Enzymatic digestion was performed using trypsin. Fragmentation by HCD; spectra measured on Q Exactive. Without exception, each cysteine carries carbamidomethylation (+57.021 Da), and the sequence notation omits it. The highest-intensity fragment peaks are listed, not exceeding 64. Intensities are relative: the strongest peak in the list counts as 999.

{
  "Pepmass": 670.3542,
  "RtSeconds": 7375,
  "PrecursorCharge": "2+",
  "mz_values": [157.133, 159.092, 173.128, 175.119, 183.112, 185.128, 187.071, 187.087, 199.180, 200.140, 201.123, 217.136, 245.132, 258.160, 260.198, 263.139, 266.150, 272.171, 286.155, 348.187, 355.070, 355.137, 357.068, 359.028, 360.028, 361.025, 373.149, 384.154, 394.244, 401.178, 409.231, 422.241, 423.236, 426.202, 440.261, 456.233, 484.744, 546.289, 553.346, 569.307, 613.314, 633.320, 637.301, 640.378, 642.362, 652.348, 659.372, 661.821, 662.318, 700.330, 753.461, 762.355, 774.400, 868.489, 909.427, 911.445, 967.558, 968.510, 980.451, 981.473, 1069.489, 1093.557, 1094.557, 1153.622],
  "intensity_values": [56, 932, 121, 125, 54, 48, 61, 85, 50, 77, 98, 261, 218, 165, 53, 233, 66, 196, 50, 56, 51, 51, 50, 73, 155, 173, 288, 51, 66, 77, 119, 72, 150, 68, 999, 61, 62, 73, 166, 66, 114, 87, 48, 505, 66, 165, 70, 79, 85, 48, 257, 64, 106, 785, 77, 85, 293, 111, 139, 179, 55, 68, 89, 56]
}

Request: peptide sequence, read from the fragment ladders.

Precursor (2+) at m/z 670.3542: neutral mass 1338.694 Da.

y ions, from the C-terminus, starting at water plus a proton (19.018):
y1 175.119: +156.101 = R
y? 440.261: +265.142 = a gap that may be H + K (this step gives no order)
y? 553.346: +113.085 = L/I
y? 640.378: +87.032 = S
y? 753.461: +113.083 = L/I
y? 868.489: +115.028 = D
y? 967.558: +99.069 = V
MH+ exceeds the last y ion by 372.14, corresponding to perhaps W + W

With a proton (1.007) as the starting point, the b ladder from the N-terminus reads:
b? 187.071: +186.064 = a gap that may be W, or A + D, or E + G (this step gives no order)
b? 373.149: +186.078 = W
b? 700.330: +327.181 = a gap, not read here
b? 1094.557: +394.227 = a gap, not read here
Remaining mass between the last b ion and MH+ - H2O: 227.13 = a gap that may be A + R, or L/I + N, or Q + V (this step gives no order)

Across the two ladders, b 1094.557 to the complement of y 440.261: 194.11 = perhaps P + P
Across the two ladders, b 1094.557 to the complement of y 175.119: 71.03 = A

Sequence with mass gaps: [186.064 Da]WVDLSL[194.11 Da]AR. Mass does not tell L from I, so L stands for either.

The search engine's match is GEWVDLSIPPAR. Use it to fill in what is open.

Gap 186.064 -> GE (186.064)
Gap 194.11 -> PP (194.106)
Total: 1338.693 Da calculated, 1338.694 Da from the precursor.

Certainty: 99%
Annotation: immonium W at 159.092, int LS-CO at 173.128, y(1) at 175.119, int LS-H2O at 183.112, b(2) at 187.071, int LS at 201.123, int WV-CO at 258.160, int PPA at 266.150, int WV at 286.155, b(3)-H2O at 355.137, b(3) at 373.149, y(4)-NH3 at 423.236, y(4) at 440.261, y(5) at 553.346, y(6) at 640.378, b(6) at 700.330, y(7) at 753.461, y(8) at 868.489, y(9) at 967.558, b(10) at 1094.557